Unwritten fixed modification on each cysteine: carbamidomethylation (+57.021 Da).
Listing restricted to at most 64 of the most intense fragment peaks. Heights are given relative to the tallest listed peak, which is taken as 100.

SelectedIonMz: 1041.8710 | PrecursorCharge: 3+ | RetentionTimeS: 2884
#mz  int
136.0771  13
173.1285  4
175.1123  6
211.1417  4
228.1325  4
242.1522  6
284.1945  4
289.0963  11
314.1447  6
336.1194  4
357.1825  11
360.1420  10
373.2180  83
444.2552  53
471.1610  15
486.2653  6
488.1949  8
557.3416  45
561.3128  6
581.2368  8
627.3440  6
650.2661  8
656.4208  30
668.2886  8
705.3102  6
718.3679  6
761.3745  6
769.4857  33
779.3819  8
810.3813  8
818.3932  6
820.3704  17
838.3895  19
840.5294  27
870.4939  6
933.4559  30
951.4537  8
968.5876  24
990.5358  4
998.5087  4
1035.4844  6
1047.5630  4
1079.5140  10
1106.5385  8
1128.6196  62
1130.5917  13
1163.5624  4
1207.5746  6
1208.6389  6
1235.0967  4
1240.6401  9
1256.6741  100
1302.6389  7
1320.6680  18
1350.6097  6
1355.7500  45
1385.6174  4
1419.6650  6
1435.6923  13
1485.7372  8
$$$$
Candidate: TATFCSGILQQLDYGLVQCQALVLAPTR, probability 99%
Mods: only the fixed ones | Calculated mass: 3122.5893 Da | Explained intensity: 76% | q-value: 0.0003 | Taxon: Cucumis melo | Observed mass: 3122.591 Da
Fragment assignments: 373.2180 -> y3, 444.2552 -> y4, 557.3416 -> y5, 656.4208 -> y6, 769.4857 -> y7, 840.5294 -> y8, 968.5876 -> y9, 1128.6196 -> y10, 1256.6741 -> y11, 1355.7500 -> y12, 581.2368 -> b5, 838.3895 -> b8, 951.4537 -> b9, 1079.5140 -> b10, 1207.5746 -> b11, 1320.6680 -> b12, 1435.6923 -> b13, 650.2661 -> b6-H2O, 820.3704 -> b8-H2O, 933.4559 -> b9-H2O, 1302.6389 -> b12-H2O, 810.3813 -> a8, 228.1325 -> int VQ, 284.1945 -> int GIL, 289.0963 -> int QC, 336.1194 -> int DYG, 488.1949 -> int QCQA, 136.0771 -> Imm-Y

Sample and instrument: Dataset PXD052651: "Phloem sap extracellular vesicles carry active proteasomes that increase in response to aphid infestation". The sample was taken from Cucumis melo var. momordica. Sample details: material: phloem sap extracellular vesicles. Enzymatic digestion was performed using trypsin. The mass spectrometer used for acquisition was TripleTOF 5600.